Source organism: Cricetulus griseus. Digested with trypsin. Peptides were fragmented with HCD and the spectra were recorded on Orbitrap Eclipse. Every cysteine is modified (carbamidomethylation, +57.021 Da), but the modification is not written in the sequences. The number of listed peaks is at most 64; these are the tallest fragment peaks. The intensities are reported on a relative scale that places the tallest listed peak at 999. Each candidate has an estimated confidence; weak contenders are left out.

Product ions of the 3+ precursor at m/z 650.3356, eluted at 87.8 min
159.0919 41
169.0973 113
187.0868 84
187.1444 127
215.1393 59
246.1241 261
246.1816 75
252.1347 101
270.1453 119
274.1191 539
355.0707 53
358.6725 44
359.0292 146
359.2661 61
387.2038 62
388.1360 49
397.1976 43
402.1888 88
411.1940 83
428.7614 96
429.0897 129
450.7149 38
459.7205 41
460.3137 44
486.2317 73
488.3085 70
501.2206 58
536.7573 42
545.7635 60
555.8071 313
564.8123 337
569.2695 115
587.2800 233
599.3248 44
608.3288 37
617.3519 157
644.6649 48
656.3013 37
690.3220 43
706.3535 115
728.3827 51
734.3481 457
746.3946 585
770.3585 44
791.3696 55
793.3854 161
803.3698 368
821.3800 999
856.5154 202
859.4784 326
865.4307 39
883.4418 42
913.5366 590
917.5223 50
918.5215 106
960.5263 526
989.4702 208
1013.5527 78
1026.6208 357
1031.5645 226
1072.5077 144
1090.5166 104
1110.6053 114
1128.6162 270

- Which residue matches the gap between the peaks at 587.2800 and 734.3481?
  A residue mass of 147.0684, that of phenylalanine (F), matches the observed gap of 147.0681.

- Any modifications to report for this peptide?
  Negative.

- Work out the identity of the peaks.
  {"169.0973": "int PA", "187.1444": "int TI-28", "215.1393": "int TI", "246.1816": "y2", "252.1347": "int PAT-18", "270.1453": "int PAT", "358.6725": "b6-18^2", "359.2661": "y3", "388.1360": "int EEE", "402.1888": "b7-18^2", "411.1940": "b7^2", "450.7149": "b8-18^2", "459.7205": "b8^2", "486.2317": "b4", "488.3085": "y4", "501.2206": "int IEEE", "536.7573": "b10-18^2", "545.7635": "b10^2", "555.8071": "y10-18^2", "564.8123": "y10^2", "569.2695": "b5-18", "587.2800": "b5", "599.3248": "y11-18^2", "608.3288": "y11^2", "617.3519": "y5", "644.6649": "parent-17^3", "706.3535": "a6", "728.3827": "y6-18", "734.3481": "b6", "746.3946": "y6", "793.3854": "a7", "803.3698": "b7-18", "821.3800": "b7", "859.4784": "y7", "960.5263": "y8", "989.4702": "b9", "1013.5527": "y9-18", "1031.5645": "y9", "1072.5077": "b10-18", "1090.5166": "b10", "1110.6053": "y10-18", "1128.6162": "y10"}

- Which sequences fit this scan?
  DRDVTFSPATIEEELVK
Estimated probability: 99%
Probable co-eluting peptide: SWLGPEAVSLLK/2 at m/z 650.37, with b2 274.1191, b3 387.2038, y4 460.3137, y8 856.5154, y9 913.5366, y10 1026.6208